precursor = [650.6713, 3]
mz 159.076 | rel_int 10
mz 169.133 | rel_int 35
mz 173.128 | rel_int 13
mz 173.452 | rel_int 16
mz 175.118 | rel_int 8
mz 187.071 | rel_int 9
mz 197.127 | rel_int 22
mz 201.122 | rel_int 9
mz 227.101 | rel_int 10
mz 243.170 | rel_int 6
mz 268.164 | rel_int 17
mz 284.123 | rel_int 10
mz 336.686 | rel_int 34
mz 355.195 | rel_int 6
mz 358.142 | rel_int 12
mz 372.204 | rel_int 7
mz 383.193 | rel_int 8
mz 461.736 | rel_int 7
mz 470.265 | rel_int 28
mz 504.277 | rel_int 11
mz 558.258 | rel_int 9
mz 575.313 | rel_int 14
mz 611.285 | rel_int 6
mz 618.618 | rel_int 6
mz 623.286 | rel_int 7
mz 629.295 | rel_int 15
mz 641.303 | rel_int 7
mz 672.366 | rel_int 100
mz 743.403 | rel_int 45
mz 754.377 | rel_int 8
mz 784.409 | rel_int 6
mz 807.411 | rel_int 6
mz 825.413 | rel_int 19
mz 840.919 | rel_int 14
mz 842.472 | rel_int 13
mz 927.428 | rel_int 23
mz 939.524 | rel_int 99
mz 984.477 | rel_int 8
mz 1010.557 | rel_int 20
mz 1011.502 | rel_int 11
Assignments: 175.118: y1 +R, 504.277: y4 +LSE, 575.313: y5 +A, 672.366: y6 +P, 336.686: y6++, 743.403: y7 +A, 372.204: y7++, 842.472: y8 +V, 939.524: y9 +P, 470.265: y9++, 1010.557: y10 +A, 784.409: y15++, 187.071: b2 +GE, 284.123: b3 +P, 383.193: b4 +V, 159.076: a2, 355.195: a4, 169.133: int PV-CO, 173.128: int SL-CO, 197.127: int PV, 201.122: int SL, 227.101: int EP, 268.164: int APV, 358.142: int PEM, 558.258: int PEMSL, 629.295: int PEMSLA
Peptide: GEPVPEMSLAPVAPALSER (0.99)
Calculated mass: 1948.9928 Da
Precursor mass error: -0.4 ppm
Intensity explained: 80%
Backbone bonds with an ion: 11 of 18

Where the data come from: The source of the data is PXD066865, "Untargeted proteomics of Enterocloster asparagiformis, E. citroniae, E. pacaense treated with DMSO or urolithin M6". Conditions of this sample: material: cell lysate; treatment: vehicle (DMSO); time: 4 h. Digested with trypsin. The mass spectrometer was Orbitrap Fusion.